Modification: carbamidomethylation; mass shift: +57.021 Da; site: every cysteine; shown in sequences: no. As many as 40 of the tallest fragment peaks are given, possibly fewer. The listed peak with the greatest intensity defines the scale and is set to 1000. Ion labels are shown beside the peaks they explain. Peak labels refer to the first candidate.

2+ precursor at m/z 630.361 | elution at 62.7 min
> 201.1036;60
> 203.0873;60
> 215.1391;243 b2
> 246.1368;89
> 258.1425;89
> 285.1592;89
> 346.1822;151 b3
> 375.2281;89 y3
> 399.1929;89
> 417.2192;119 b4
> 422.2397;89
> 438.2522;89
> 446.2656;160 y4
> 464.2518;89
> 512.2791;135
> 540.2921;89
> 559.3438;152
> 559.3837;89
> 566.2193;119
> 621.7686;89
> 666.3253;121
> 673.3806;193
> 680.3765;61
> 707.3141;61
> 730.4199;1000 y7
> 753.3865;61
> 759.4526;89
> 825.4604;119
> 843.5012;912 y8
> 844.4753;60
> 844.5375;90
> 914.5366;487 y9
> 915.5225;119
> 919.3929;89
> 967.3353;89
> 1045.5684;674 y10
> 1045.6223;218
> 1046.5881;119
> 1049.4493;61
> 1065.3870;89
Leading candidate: TLMALGNLAVTR
Conf.: 99%
Not ruled out: none in contention
Modified residues: none
Elemental formula: C54H98N16O16S
Calculated mass: 1258.7067 Da
Backbone bonds with an ion: 6 of 11
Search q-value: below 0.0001
Neutral mass: 1258.707 Da
Order taken from the database: T1-L2, G6-L8, V10-R12

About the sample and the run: The sample was obtained from Oncorhynchus mykiss. Experimental condition: material: posterior intestinal mucosa; treatment: Yersinia ruckeri biotype 2 (A7959-11) bath exposure; time: 3 days post exposure; extract: FASP tryptic digest. Protein digestion was performed with trypsin. Analysis was carried out on TripleTOF 5600.